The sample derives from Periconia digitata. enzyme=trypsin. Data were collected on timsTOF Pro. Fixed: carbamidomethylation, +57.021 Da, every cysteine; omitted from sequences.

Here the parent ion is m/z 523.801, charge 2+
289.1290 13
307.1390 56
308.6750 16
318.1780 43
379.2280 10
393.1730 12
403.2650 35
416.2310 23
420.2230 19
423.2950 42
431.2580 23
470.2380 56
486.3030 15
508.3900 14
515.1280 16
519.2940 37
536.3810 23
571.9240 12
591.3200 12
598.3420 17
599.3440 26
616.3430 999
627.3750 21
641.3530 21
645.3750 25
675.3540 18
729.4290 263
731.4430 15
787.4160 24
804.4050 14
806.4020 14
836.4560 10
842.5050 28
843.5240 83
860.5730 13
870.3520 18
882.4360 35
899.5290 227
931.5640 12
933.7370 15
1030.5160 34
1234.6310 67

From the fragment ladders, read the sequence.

The precursor, m/z 523.801 with charge state 2+, has neutral mass 1045.587 Da.

Reading from the C-terminal end, the y series starts at water plus a proton (19.018):
y2 307.1390: +288.1212 = maybe C(+57.02) + K; order not shown
y3 420.2230: +113.0840 = L/I
y4 519.2940: +99.0710 = V
y5 616.3430: +97.0490 = P
y6 729.4290: +113.0860 = L/I
y7 842.5050: +113.0760 = L/I
y8 899.5290: +57.0240 = G
Difference between MH+ and the last y ion: 147.07 = F

Here is the b series, read from the N-terminus and starting from a proton (1.007):
b? 318.1780: +317.1707 = a stretch that the mass alone does not identify
b? 431.2580: +113.0800 = L/I
b? 627.3750: +196.1170 = maybe P + V; order not shown
Final b -> MH+ less water: 401.21 = a stretch that the mass alone does not identify

Together the steps give FGLLPVL[288.1212], with each open stretch written as its mass. Each L may be isoleucine.

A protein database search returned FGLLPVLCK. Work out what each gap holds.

288.1212: C(cam)K, 288.126 by calculation
The peptide's calculated mass is 1045.599 Da.

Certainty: 99%
Fragment annotation:
y2	307.1390
y3	420.2230
y4	519.2940
y5	616.3430
y5^2	308.6750
y6	729.4290
y7	842.5050
y8	899.5290
b3	318.1780
b4	431.2580
b6	627.3750
y2-18	289.1290
a4	403.2650
int LLPV	423.2950
int PVLC	470.2380